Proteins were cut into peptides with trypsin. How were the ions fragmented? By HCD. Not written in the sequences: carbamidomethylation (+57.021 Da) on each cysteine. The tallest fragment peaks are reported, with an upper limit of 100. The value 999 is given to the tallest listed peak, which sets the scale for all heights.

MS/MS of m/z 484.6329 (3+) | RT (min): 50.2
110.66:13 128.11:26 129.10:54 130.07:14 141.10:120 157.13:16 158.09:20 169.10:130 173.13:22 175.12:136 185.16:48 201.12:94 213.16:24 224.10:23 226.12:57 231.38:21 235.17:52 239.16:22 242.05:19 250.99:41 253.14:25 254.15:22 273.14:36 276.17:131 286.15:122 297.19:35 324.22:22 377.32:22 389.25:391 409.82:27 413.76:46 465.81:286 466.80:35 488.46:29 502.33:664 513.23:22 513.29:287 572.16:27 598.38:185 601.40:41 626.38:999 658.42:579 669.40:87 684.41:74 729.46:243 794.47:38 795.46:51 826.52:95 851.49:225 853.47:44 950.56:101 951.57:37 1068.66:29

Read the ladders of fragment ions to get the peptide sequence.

Precursor m/z 484.6329, charge 3+, neutral mass 1450.877 Da.

With water plus a proton (19.018) as the starting point, the y ladder from the C-terminus reads:
y1 175.12: +156.10 = R
y2 276.17: +101.05 = T
y3 389.25: +113.08 = L/I
y4 502.33: +113.08 = L/I
y? 658.42: +156.09 = possibly R, or G + V (order not shown)
y? 729.46: +71.04 = A
y? 826.52: +97.06 = P
Step from the final y ion to the whole peptide (MH+): 625.36 = an unread stretch

b series read N-terminus first; origin at a proton (1.007):
b? 513.29: +512.28 = an unread stretch
b? 626.38: +113.09 = L/I
b? 794.47: +168.09 = possibly A + P (order not shown)
b? 851.49: +57.02 = G
b? 950.56: +99.07 = V

Together the steps give [512.28 Da]LPAGVLLTR, with each open stretch written as its mass. Read L as L or I.

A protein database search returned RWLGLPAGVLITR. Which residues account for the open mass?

Gap 512.28 -> RWLG (512.286)
The peptide's calculated mass is 1450.877 Da.

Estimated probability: 0.99
Marked peaks: 141.10 is PA-CO internal, 158.09 is y1-NH3, 169.10 is PA internal, 175.12 is y1, 185.16 is VL-CO internal, 213.16 is VL internal, 226.12 is PAG internal, 276.17 is y2, 389.25 is y3, 413.76 is y8++, 502.33 is y4, 513.29 is b4, 598.38 is a5, 626.38 is b5, 658.42 is y6, 729.46 is y7, 794.47 is b7, 826.52 is y8, 851.49 is b8, 950.56 is b9